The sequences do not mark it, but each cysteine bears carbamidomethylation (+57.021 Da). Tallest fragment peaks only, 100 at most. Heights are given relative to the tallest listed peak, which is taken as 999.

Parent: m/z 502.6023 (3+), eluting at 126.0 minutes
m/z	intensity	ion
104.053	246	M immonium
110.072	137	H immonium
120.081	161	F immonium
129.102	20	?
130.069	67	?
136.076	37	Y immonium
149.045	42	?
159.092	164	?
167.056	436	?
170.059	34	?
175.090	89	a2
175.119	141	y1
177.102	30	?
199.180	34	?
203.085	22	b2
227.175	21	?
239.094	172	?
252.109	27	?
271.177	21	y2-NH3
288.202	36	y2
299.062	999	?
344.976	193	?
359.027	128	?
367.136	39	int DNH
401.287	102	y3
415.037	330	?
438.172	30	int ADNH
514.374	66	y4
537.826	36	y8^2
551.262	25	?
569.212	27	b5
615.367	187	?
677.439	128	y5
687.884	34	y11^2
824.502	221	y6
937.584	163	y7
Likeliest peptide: MADNHLFYILIR, 0.99
Elemental formula: C70H108N18O17S | Theoretical neutral mass: 1504.7861 Da | Intensity explained: 37% | Bond coverage: 10 of 11 | Protein match: CaDmium Responsive (cdr-4, G5EDZ7) | Location: 136-147 | Observed mass: 1504.785 Da

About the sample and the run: The sample was taken from Caenorhabditis elegans. The sample: material: whole animals, neuronal proteins labelled by TurboID; genotype: pan-neuronal pkc-1(A160E) gain of function; pan-neuronal TurboID; time: young adult; extract: streptavidin-enriched proteins, total peptides. Proteolysis was carried out with trypsin. MS2 spectra: HCD, acquired on Q Exactive HF.